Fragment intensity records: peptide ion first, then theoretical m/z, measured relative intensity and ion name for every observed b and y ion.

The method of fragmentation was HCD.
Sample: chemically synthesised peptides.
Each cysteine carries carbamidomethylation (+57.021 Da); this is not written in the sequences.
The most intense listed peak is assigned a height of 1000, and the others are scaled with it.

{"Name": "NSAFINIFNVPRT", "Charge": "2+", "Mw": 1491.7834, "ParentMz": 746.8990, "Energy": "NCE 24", "peaks": [
  {"mz": 202.082, "intensity": 390, "ion": "b2"},
  {"mz": 273.119, "intensity": 580, "ion": "b3"},
  {"mz": 276.167, "intensity": 30, "ion": "y2"},
  {"mz": 373.219, "intensity": 1000, "ion": "y3"},
  {"mz": 420.188, "intensity": 510, "ion": "b4"},
  {"mz": 472.288, "intensity": 190, "ion": "y4"},
  {"mz": 533.272, "intensity": 180, "ion": "b5"},
  {"mz": 537.309, "intensity": 20, "ion": "y9 2+"},
  {"mz": 586.331, "intensity": 220, "ion": "y5"},
  {"mz": 610.843, "intensity": 40, "ion": "y10 2+"},
  {"mz": 646.362, "intensity": 50, "ion": "y11 2+"},
  {"mz": 647.315, "intensity": 80, "ion": "b6"},
  {"mz": 687.370, "intensity": 20, "ion": "b12 2+"},
  {"mz": 733.399, "intensity": 690, "ion": "y6"},
  {"mz": 760.399, "intensity": 160, "ion": "b7"},
  {"mz": 846.483, "intensity": 220, "ion": "y7"},
  {"mz": 907.467, "intensity": 40, "ion": "b8"},
  {"mz": 960.526, "intensity": 810, "ion": "y8"},
  {"mz": 1021.510, "intensity": 40, "ion": "b9"},
  {"mz": 1073.610, "intensity": 500, "ion": "y9"},
  {"mz": 1120.579, "intensity": 190, "ion": "b10"},
  {"mz": 1220.679, "intensity": 350, "ion": "y10"},
  {"mz": 1291.716, "intensity": 80, "ion": "y11"}
]}

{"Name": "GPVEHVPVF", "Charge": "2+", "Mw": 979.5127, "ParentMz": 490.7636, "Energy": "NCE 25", "peaks": [
  {"mz": 155.081, "intensity": 110, "ion": "b2"},
  {"mz": 166.086, "intensity": 1000, "ion": "y1"},
  {"mz": 254.150, "intensity": 40, "ion": "b3"},
  {"mz": 265.155, "intensity": 70, "ion": "y2"},
  {"mz": 310.164, "intensity": 30, "ion": "b6 2+"},
  {"mz": 358.690, "intensity": 560, "ion": "b7 2+"},
  {"mz": 362.207, "intensity": 200, "ion": "y3"},
  {"mz": 408.224, "intensity": 310, "ion": "b8 2+"},
  {"mz": 461.276, "intensity": 20, "ion": "y4"},
  {"mz": 462.253, "intensity": 40, "ion": "y8 2+"},
  {"mz": 520.251, "intensity": 90, "ion": "b5"},
  {"mz": 598.335, "intensity": 20, "ion": "y5"},
  {"mz": 619.320, "intensity": 700, "ion": "b6"},
  {"mz": 716.373, "intensity": 200, "ion": "b7"},
  {"mz": 727.377, "intensity": 60, "ion": "y6"},
  {"mz": 815.441, "intensity": 920, "ion": "b8"},
  {"mz": 826.446, "intensity": 80, "ion": "y7"}
]}

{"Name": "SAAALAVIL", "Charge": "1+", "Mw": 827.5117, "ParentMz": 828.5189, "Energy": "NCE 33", "peaks": [
  {"mz": 159.076, "intensity": 70, "ion": "b2"},
  {"mz": 230.114, "intensity": 390, "ion": "b3"},
  {"mz": 245.186, "intensity": 100, "ion": "y2"},
  {"mz": 301.151, "intensity": 690, "ion": "b4"},
  {"mz": 414.235, "intensity": 670, "ion": "b5"},
  {"mz": 485.272, "intensity": 1000, "ion": "b6"},
  {"mz": 584.340, "intensity": 300, "ion": "b7"},
  {"mz": 697.424, "intensity": 20, "ion": "b8"}
]}

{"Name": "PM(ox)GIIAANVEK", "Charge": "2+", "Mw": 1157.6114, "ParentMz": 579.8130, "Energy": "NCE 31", "peaks": [
  {"mz": 147.113, "intensity": 330, "ion": "y1"},
  {"mz": 245.095, "intensity": 780, "ion": "b2"},
  {"mz": 276.155, "intensity": 280, "ion": "y2"},
  {"mz": 302.117, "intensity": 260, "ion": "b3"},
  {"mz": 375.224, "intensity": 120, "ion": "y3"},
  {"mz": 415.201, "intensity": 460, "ion": "b4"},
  {"mz": 489.267, "intensity": 180, "ion": "y4"},
  {"mz": 528.285, "intensity": 190, "ion": "b5"},
  {"mz": 531.287, "intensity": 80, "ion": "y10 2+"},
  {"mz": 560.304, "intensity": 250, "ion": "y5"},
  {"mz": 599.322, "intensity": 170, "ion": "b6"},
  {"mz": 631.341, "intensity": 550, "ion": "y6"},
  {"mz": 670.359, "intensity": 130, "ion": "b7"},
  {"mz": 744.425, "intensity": 830, "ion": "y7"},
  {"mz": 784.402, "intensity": 350, "ion": "b8"},
  {"mz": 857.509, "intensity": 120, "ion": "y8"},
  {"mz": 883.471, "intensity": 90, "ion": "b9"},
  {"mz": 914.531, "intensity": 1000, "ion": "y9"},
  {"mz": 1012.513, "intensity": 50, "ion": "b10"},
  {"mz": 1061.566, "intensity": 220, "ion": "y10"}
]}

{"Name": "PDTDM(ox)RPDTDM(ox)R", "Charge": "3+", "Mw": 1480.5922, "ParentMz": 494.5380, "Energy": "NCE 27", "peaks": [
  {"mz": 175.119, "intensity": 20, "ion": "y1"},
  {"mz": 213.087, "intensity": 290, "ion": "b2"},
  {"mz": 314.135, "intensity": 50, "ion": "b3"},
  {"mz": 322.154, "intensity": 490, "ion": "y2"},
  {"mz": 366.653, "intensity": 40, "ion": "b6 2+"},
  {"mz": 375.658, "intensity": 20, "ion": "y6 2+"},
  {"mz": 429.162, "intensity": 340, "ion": "b4"},
  {"mz": 453.709, "intensity": 30, "ion": "y7 2+"},
  {"mz": 472.693, "intensity": 100, "ion": "b8 2+"},
  {"mz": 527.226, "intensity": 600, "ion": "y8 2+"},
  {"mz": 538.229, "intensity": 80, "ion": "y4"},
  {"mz": 580.730, "intensity": 590, "ion": "b10 2+"},
  {"mz": 584.740, "intensity": 110, "ion": "y9 2+"},
  {"mz": 635.264, "intensity": 720, "ion": "y10 2+"},
  {"mz": 654.248, "intensity": 30, "ion": "b11 2+"},
  {"mz": 692.777, "intensity": 1000, "ion": "y11 2+"},
  {"mz": 732.298, "intensity": 80, "ion": "b6"},
  {"mz": 750.309, "intensity": 40, "ion": "y6"}
]}